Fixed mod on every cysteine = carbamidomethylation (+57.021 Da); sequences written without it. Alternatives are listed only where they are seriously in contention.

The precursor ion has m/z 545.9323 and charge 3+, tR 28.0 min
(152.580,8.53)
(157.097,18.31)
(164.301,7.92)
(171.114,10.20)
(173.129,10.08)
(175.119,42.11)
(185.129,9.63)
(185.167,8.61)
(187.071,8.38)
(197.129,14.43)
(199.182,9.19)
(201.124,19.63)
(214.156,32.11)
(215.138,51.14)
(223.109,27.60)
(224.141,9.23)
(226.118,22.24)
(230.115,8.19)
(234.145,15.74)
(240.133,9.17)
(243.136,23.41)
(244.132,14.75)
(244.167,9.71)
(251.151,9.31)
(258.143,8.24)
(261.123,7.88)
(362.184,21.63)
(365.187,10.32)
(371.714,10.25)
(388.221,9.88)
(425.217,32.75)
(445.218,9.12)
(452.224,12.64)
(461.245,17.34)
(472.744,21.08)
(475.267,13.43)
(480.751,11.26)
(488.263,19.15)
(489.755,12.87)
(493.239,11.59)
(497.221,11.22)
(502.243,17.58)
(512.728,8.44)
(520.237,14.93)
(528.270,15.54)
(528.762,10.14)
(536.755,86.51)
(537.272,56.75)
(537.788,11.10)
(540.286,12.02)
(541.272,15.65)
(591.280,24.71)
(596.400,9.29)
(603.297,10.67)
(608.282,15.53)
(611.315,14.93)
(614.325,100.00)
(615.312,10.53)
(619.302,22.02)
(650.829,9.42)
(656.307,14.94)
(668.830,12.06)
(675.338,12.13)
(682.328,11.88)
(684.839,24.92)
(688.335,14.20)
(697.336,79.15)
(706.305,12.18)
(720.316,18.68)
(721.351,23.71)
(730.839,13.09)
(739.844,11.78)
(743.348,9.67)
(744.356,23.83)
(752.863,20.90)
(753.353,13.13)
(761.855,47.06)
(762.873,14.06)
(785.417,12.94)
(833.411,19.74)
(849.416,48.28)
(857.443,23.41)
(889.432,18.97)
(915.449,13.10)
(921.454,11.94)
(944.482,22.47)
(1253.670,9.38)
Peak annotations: a(2) = 215.14, y(2) = 234.15, b(2) = 243.14, y(3) = 365.19, y(8)-H2O^2 = 480.75, y(8)^2 = 489.76, y(5) = 608.28, y(10)^2 = 611.32, y(11)^2 = 668.83, y(12)-H2O^2 = 688.34, y(12)^2 = 697.34, y(6) = 721.35, y(13)-H2O^2 = 752.86, y(13)-NH3^2 = 753.35, y(13)^2 = 761.86, b(8) = 915.45
ID: LEGDKDEKINEMSK (very strong)
Modified residues: none
Calculated monoisotopic mass: 1634.7822 Da
Intensity explained: 23%
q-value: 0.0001
Measured neutral mass: 1634.775 Da
Residues whose order the peaks leave open: K5-D6, E7-K8, N10-E11, S13-K14

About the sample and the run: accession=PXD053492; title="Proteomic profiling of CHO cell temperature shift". Source species: Cricetulus griseus. Cells were lysed in RIPA buffer with sonication, then digested with trypsin by semi-automated SP3. Peptides were separated by nano C18 reversed-phase LC with a 150 min gradient and analysed by Orbitrap DDA (top 20 HCD) in positive mode. Sample conditions: strain: CHO-K1 (monoclonal antibody producing); material: cells; medium: SFM-II; treatment: 37 °C (no shift). The digest was prepared with trypsin. Recorded with HCD fragmentation (instrument: Orbitrap Eclipse).